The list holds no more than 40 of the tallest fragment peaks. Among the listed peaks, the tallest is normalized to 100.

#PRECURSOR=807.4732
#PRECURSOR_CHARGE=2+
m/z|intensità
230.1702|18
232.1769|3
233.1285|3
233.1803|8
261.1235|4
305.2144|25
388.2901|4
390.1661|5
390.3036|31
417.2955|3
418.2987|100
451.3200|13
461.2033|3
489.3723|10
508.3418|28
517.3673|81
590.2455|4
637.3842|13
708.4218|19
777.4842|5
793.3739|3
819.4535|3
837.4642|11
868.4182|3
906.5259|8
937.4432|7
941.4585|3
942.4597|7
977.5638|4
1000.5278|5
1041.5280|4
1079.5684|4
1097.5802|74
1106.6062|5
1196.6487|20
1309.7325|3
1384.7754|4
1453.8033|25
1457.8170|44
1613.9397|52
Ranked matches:
1. [+304.2071]-IVPYEAEGK[+304.2071] 0.99
Share of listed intensity explained: 79%
Bond coverage: 8 of 8
Neutral mass: 1612.932 Da
Peak assignments: [(418.30, "b1+"), (517.37, "b2+"), (1097.58, "y7+"), (1613.94, "precursor+"), (390.30, "a1+"), (508.34, "y2+"), (305.21, "tag ion"), (1196.65, "y8+"), (708.42, "y4+"), (637.38, "y3+"), (451.32, "y1+"), (837.46, "y5+"), (489.37, "a2+"), (906.53, "b5+"), (1106.61, "b7+"), (1000.53, "y6+"), (390.17, "int PYE"), (777.48, "b4+"), (1079.57, "y7-H2O+"), (977.56, "b6+"), (590.25, "int PYEAE"), (261.12, "int PY"), (233.13, "int PY-CO"), (819.45, "y5-H2O+"), (461.20, "int PYEA")]

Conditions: Origin (species): Python bivittatus. Sample conditions: material: heart ventricle tissue; mixed: pooled feeding timepoints (TMT multiplex). Protein cleavage by trypsin. Instrument for these spectra: Q Exactive HF-X. Fragments with a clear isotope pattern were recalculated as singly charged ions.